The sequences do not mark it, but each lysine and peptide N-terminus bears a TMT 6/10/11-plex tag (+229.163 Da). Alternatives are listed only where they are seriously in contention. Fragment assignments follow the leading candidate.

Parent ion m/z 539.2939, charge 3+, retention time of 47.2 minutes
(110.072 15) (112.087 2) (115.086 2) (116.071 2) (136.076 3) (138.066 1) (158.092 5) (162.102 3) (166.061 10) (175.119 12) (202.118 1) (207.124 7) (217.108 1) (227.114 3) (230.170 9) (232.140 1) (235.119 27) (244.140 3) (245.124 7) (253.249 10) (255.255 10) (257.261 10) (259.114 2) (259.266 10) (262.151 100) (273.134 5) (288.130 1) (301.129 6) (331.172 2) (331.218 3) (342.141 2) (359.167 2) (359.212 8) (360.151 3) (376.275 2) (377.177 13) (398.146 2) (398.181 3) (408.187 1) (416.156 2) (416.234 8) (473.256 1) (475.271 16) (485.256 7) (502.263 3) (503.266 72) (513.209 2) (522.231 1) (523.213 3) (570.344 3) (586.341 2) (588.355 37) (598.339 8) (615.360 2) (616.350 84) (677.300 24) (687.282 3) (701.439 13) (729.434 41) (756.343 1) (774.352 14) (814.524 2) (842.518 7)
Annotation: y1 +R = 175.119 | y2 +S = 262.151 | y3 +N(+0.98) = 377.177 | y5 +HY = 677.300 | y6 +P = 774.352 | b1 +E = 359.212 | b2 +G = 416.234 | b3 +S = 503.266 | b4 +L = 616.350 | b5 +L = 729.434 | b6 +L = 842.518 | y1-NH3 = 158.092 | y2-H2O = 244.140 | y2-NH3 = 245.124 | y3-H2O = 359.167 | y3-NH3 = 360.151 | y4-H2O = 522.231 | y4-NH3 = 523.213 | y6-H2O = 756.343 | b3-H2O = 485.256 | b4-H2O = 598.339 | a1 = 331.218 | a3 = 475.271 | a4 = 588.355 | a5 = 701.439 | a6 = 814.524 | internal-PH-CO = 207.124 | internal-PH = 235.119 | internal-HY-CO = 273.134 | internal-HY = 301.129 | internal-PHY = 398.181 | internal-HYN(+0.98) = 416.156 | internal-PHYN(+0.98) = 513.209 | imm H = 110.072 | imm R-NH3 = 112.087 | imm Y = 136.076 | whole tag = 230.170
Plausible peptides:
#1 EGSLLLPHYN(+0.98)SR (low)
#2 EGSILLPHYN(+0.98)SR (low)
The I/L forms fit the peaks equally well.

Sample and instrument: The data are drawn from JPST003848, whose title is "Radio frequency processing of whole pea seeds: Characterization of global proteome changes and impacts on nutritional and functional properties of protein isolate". The sample comes from Lathyrus oleraceus subsp. oleraceus. Experimental condition: material: seed protein isolate. Protease: trypsin. MS/MS acquired on Q Exactive.